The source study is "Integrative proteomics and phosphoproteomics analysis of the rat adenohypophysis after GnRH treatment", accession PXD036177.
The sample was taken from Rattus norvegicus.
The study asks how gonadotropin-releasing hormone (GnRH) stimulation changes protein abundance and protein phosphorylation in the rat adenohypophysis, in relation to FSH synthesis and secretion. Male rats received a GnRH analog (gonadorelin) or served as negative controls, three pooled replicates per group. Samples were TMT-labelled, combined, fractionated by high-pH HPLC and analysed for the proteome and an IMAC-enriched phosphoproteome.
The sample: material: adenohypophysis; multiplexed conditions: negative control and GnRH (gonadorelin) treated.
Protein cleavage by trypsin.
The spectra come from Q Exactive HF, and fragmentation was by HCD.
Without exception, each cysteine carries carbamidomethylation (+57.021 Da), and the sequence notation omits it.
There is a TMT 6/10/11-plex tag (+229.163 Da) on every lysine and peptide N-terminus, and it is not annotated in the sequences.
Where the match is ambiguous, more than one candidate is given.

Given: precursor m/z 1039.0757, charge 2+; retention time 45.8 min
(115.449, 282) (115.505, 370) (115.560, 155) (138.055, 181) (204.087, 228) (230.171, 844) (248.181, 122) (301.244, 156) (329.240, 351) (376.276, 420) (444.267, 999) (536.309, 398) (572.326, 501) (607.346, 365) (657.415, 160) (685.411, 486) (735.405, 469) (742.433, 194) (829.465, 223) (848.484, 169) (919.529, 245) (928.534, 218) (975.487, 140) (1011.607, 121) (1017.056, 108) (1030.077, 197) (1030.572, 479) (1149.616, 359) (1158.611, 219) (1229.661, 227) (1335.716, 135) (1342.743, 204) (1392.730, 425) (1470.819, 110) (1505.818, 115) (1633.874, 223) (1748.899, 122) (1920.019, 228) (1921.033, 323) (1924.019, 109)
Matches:
1. VN[+0.9840]QIGSVTEAIQACK (99%)
Theoretical neutral mass: 2076.1291 Da | Precursor error: +3.7 ppm | Explained intensity: 79% | Cleavages seen: 13 of 14 | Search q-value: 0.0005 | Protein match: Gamma-enolase (Eno2, P07323) | Organism: Rattus norvegicus | Residues the ladder does not order: T8-E9
Assignments: 444.267 b2, 230.171 tag ion, 572.326 b3, 685.411 b4, 1030.572 precursor-NH3++, 735.405 y4, 1392.730 y11, 376.276 y1, 536.309 y2, 607.346 y3, 1149.616 y8, 329.240 b1, 919.529 y6, 1229.661 b10, 829.465 b6, 1633.874 y13, 1158.611 b9, 928.534 b7, 1342.743 b11, 1030.077 precursor-H2O++, 742.433 b5, 848.484 y5, 657.415 a4, 301.244 a1, 1335.716 y10, 1748.899 y14, 1505.818 y12, 1470.819 b12